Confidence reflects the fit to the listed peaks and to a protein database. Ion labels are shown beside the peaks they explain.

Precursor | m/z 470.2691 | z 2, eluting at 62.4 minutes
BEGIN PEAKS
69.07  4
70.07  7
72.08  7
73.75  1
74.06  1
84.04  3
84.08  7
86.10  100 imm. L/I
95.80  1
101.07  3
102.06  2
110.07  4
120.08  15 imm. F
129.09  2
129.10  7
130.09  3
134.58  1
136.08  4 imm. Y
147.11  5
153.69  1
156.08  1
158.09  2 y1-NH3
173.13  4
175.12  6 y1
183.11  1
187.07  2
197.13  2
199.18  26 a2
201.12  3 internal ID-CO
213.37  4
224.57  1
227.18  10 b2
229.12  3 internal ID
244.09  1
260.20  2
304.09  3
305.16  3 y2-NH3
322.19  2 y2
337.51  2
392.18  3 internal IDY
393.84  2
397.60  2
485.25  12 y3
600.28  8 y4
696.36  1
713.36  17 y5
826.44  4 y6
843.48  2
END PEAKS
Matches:
1) ILIDYFR (confidence 99%)
Calculated mass: 938.5226 Da; Source protein: 2-succinyl-5-enolpyruvyl-6-hydroxy-3-cyclohexene-1-carboxylate synthase (menD, A0ABY0UHV6); Measured neutral mass: 938.524 Da

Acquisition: Sample organism: Maribacter sp. MAR_2009_72. The study asks how particle-associated Maribacter strains degrade laminarin without a canonical polysaccharide utilization locus. Maribacter sp. MAR_2009_72 was grown on limiting casamino acids alone or with added laminarin, glucose or galactose, in triplicate cultures, and whole-cell proteomes were compared. For digestion, trypsin was used. Recorded with HCD fragmentation (instrument: Q Exactive HF).